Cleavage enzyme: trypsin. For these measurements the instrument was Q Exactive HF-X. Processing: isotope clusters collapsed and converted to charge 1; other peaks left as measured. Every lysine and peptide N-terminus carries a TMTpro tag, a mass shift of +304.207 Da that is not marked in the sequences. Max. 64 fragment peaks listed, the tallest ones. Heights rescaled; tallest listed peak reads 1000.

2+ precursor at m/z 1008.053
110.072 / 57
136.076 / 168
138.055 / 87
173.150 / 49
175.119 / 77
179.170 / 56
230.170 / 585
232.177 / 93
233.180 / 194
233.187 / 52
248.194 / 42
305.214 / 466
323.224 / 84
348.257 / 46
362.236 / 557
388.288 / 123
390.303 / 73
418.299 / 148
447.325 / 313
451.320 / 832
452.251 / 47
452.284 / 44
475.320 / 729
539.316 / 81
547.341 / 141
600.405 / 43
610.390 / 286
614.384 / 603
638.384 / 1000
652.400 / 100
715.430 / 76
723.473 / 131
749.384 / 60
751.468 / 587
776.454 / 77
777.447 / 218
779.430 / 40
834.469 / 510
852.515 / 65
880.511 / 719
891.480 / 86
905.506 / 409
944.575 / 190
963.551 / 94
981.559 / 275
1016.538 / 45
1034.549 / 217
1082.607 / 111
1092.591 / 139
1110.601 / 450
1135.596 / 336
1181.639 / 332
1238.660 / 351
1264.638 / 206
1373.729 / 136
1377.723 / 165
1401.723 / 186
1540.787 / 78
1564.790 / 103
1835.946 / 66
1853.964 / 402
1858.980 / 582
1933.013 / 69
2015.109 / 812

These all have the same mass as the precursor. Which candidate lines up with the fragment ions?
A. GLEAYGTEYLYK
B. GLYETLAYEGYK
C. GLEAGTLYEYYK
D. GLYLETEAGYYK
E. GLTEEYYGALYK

D, that is, GLYLETEAGYYK. The b and y ion matches total 7 for A, 11 for B, 9 for C, 21 for D and 9 for E.

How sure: firm
Fragment assignments: 136.08 [imm Y]; 305.21 [tag ion]; 362.24 [b1]; 447.33 [a2]; 451.32 [y1]; 475.32 [b2]; 610.39 [a3]; 614.38 [y2]; 638.38 [b3]; 723.47 [a4]; 751.47 [b4]; 777.45 [y3]; 834.47 [y4]; 852.52 [a5]; 880.51 [b5]; 905.51 [y5]; 963.55 [b6-H2O]; 981.56 [b6]; 1016.54 [y6-H2O]; 1034.55 [y6]; 1082.61 [a7]; 1092.59 [b7-H2O]; 1110.60 [b7]; 1135.60 [y7]; 1181.64 [b8]; 1238.66 [b9]; 1264.64 [y8]; 1373.73 [a10]; 1377.72 [y9]; 1401.72 [b10]; 1540.79 [y10]; 1564.79 [b11]; 2015.11 [precursor]